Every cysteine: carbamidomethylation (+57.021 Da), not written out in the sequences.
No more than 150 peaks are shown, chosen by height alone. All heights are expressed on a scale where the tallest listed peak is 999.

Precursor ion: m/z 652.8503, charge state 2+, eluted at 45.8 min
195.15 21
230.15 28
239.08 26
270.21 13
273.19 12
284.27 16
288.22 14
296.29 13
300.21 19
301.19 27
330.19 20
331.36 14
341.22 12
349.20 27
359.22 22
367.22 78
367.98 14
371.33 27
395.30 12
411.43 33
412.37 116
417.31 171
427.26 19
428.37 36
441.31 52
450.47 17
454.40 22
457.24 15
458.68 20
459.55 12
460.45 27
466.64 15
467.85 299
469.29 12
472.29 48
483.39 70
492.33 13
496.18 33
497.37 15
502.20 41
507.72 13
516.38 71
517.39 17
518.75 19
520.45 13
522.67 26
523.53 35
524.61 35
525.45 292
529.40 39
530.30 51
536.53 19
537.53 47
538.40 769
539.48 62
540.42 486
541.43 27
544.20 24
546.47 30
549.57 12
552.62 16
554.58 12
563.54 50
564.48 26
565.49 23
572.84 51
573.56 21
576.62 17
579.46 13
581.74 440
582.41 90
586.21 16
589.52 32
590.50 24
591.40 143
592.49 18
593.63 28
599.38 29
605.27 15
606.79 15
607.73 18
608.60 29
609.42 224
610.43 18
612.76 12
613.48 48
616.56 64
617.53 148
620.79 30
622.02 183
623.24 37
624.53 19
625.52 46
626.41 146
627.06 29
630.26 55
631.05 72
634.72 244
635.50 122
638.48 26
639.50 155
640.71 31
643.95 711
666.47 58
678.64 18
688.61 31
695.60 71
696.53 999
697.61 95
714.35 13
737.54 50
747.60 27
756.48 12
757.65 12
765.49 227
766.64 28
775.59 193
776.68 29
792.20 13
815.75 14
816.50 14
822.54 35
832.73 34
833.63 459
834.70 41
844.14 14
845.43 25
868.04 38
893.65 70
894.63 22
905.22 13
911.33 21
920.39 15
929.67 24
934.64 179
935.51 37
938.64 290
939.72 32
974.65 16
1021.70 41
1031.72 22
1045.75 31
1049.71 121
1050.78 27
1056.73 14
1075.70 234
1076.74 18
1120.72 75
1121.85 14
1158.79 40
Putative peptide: AAIDTHGVGAGAVR[+10.0083]
Probability correct: 99%
Mods: a heavy SILAC label on R14
Calculated monoisotopic mass: 1303.6872 Da
Error: -0.9 ppm
Explained intensity: 54%
Cleavages seen: 12 of 13
Assigned peaks: 696.53: y8, 643.95: precursor-H2O^2, 540.42: y6, 833.63: y9, 581.74: y12^2, 467.85: y10^2, 525.45: y11^2, 765.49: b8, 609.42: b6, 934.64: y10, 417.31: y9^2, 639.50: y7, 617.53: y13^2, 591.40: b6-H2O, 1049.71: y11, 412.37: y4, 697.61: y8 M+1, 1120.72: b13, 483.39: y5, 893.65: b10, 666.47: b7, 737.54: a8, 472.29: b5, 834.70: y9 M+1, 1021.70: b12, 935.51: y10 M+1, 822.54: b9, 766.64: b8 M+1, 1050.78: y11 M+1, 541.43: y6 M+1, 371.33: b4, 454.40: b5-H2O, 1031.72: y11-H2O, 894.63: b10 M+1, 592.49: b6-H2O M+1, 610.43: b6 M+1, 1121.85: b13 M+1

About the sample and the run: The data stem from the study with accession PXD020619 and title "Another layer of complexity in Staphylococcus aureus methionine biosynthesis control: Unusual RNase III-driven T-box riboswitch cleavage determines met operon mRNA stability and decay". Species of origin: Staphylococcus aureus subsp. aureus str. Newman. Digest: trypsin. Note that fragmentation was by CID. Fragment masses are of low resolution, good to about 0.5 m/z.